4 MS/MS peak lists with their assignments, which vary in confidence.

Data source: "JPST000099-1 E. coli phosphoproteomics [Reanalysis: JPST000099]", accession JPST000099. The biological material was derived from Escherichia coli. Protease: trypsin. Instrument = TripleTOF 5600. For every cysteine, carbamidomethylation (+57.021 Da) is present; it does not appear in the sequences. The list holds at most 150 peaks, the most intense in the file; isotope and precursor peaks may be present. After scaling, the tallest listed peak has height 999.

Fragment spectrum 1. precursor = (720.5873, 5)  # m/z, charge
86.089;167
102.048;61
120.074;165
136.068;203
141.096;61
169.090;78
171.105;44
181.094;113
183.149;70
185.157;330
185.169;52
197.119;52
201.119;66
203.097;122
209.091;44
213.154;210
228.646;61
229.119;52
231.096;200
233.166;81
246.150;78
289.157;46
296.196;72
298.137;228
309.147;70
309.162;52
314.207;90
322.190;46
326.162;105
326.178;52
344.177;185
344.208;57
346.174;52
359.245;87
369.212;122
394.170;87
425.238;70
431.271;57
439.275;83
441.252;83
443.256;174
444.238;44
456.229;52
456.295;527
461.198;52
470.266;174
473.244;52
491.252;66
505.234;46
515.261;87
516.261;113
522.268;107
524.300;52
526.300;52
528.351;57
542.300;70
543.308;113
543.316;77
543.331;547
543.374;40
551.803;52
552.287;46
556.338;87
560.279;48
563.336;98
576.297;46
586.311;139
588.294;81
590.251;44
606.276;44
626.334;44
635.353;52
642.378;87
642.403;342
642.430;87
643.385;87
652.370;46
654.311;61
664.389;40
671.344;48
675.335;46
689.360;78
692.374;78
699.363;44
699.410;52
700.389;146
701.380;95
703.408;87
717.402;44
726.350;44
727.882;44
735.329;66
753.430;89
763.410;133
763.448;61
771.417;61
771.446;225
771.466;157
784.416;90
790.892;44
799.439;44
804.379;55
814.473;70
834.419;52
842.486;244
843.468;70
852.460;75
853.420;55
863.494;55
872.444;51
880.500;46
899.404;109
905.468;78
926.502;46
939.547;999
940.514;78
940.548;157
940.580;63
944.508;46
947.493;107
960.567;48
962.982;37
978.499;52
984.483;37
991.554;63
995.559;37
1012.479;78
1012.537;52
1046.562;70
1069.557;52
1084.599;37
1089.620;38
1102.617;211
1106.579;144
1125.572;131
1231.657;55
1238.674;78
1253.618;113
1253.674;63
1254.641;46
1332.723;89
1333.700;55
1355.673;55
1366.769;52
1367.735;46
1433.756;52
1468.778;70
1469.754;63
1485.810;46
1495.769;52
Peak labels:
ion	m/z
y(3)+	359.245
y(4)+	456.295
y(4)++	228.646
y(5)+	543.331
y(6)+	642.403
y(7)+	771.446
y(8)+	842.486
y(9)+	939.547
y(9)++	470.266
y(10)+	1102.617
y(10)++	551.803
y(11)+	1231.657
b(3)+	314.207
b(4)+	443.256
b(5)+	556.338
b(6)+	703.408
b(8)+	947.493
b(9)+	1046.562
b(13)++	727.882
b(14)++	784.416
y(4)-NH3+	439.275
y(5)-NH3+	526.300
y(7)-H2O+	753.430
y(10)-H2O+	1084.599
b(3)-H2O+	296.196
b(4)-H2O+	425.238
b(17)-H2O++	944.508
b(20)-NH3++	1125.572
a(2)+	185.169
int. AHL	322.190
int. TEIF	491.252
int. EIFD	505.234
int. PTFITE	689.360
y(9)+ isotope	940.548
Leading candidate: IVTEIFDEVAEAHLIQPTFITEYPAEVSPLAR
Certainty: fairly confident, 90%
Modified residues: none; Chemical formula: C166H256N38O51; Cleavages seen: 17 of 31; Neutral mass: 3597.900 Da

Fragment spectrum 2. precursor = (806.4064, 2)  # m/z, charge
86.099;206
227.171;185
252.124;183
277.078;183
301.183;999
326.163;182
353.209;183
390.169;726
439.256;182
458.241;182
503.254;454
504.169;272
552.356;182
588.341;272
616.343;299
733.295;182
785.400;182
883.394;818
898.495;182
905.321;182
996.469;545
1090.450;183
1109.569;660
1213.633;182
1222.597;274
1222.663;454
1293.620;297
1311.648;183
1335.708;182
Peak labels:
ion	m/z
y(3)+	301.183
y(8)+	883.394
y(9)+	996.469
y(10)+	1109.569
y(11)+	1222.663
y(12)+	1335.708
b(3)+	390.169
b(4)+	503.254
b(5)+	616.343
b(11)+	1311.648
y(8)-H3PO4+	785.400
y(9)-H3PO4+	898.495
b(4)-CH4SO+	439.256
b(11)-H3PO4+	1213.633
b(11)-H2O+	1293.620
a(5)+	588.341
L/I immonium	86.099
Leading candidate: M[Oxidation]ELLLLSNS[Phospho]TLPGK
Certainty: tentative, 55%
Competing matches: M[Oxidation]ELLLLSNST[Phospho]LPGK - doubtful, 25%; M[Oxidation]ELLLLS[Phospho]NSTLPGK - doubtful, 10%
The peaks do not settle the modification site.
Neutral mass: 1610.798 Da

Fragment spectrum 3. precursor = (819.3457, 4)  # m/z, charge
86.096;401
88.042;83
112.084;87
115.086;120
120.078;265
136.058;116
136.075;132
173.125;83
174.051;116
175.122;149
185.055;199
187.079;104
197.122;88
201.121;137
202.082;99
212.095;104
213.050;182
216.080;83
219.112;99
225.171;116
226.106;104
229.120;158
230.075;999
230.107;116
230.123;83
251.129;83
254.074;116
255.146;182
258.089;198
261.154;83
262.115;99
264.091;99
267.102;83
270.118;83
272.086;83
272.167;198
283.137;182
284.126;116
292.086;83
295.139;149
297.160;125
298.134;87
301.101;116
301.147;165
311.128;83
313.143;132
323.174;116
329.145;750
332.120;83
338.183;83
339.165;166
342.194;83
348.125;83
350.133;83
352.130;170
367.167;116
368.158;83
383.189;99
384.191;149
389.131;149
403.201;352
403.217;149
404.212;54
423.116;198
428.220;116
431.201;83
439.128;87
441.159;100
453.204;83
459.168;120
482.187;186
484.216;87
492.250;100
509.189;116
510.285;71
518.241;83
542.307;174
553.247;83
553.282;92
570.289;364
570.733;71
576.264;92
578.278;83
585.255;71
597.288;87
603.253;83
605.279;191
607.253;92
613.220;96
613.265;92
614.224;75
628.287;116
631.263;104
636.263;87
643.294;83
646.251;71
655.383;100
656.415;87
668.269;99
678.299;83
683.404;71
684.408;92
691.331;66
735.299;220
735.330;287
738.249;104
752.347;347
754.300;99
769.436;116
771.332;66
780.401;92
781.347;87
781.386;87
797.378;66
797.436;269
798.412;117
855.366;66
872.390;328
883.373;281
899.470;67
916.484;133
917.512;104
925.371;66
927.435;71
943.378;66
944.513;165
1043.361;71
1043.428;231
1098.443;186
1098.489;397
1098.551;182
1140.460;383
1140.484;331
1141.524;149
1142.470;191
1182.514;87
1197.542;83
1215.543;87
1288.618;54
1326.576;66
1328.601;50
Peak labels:
ion	m/z
y(1)+	175.122
y(2)+	272.167
y(3)+	403.217
y(4)+	518.241
y(5)+	605.279
y(6)+	752.347
y(7)+	883.373
y(8)+	1043.428
y(9)+	1140.460
y(9)++	570.733
y(11)+	1326.576
b(2)+	230.075
b(3)+	329.145
b(4)+	428.220
y(2)-NH3+	255.146
y(6)-NH3+	735.299
y(6)-NH3++	368.158
b(2)-NH3+	213.050
a(1)+	88.042
a(2)+	202.082
a(3)+	301.147
int. PNTA	384.191
Y immonium	136.075
Leading candidate: DNVVY[Phospho]FPNTASCGTATAVSVPCMFSDMPR
Certainty: tentative, 40%
Competing matches: DNVVYFPNTAS[Phospho]CGTATAVSVPCMFSDMPR - doubtful, 15%; DNVVYFPNTASCGTATAVS[Phospho]VPCMFSDMPR - doubtful, 15%; DNVVYFPNT[Phospho]ASCGTATAVSVPCMFSDMPR - doubtful, 10%
The peaks do not settle the modification site.
Neutral mass: 3273.354 Da

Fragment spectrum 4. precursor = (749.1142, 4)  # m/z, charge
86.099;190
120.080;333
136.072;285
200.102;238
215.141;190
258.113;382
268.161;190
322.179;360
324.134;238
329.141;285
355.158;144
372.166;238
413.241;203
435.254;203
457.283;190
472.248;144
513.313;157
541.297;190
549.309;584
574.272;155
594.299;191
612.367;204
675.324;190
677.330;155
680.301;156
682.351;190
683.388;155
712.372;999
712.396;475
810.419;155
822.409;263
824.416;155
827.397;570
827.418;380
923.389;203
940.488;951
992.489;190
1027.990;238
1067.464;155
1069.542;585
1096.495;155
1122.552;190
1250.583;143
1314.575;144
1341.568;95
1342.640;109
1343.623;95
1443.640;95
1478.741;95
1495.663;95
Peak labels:
ion	m/z
y(2)+	322.179
y(4)+	549.309
y(5)+	712.372
y(6)+	827.397
y(7)+	940.488
y(8)+	1069.542
b(2)+	200.102
b(3)+	329.141
b(5)+	541.297
y(9)-H2O+	1122.552
y(19)-H2O++	1096.495
L/I immonium	86.099
F immonium	120.080
Y immonium	136.072
Leading candidate: AQEVLATANEVADHADAFAELDYNIFR
Certainty: fairly confident, 90%
Modified residues: none; Chemical formula: C132H197N35O45; Cleavages seen: 9 of 26; Neutral mass: 2992.428 Da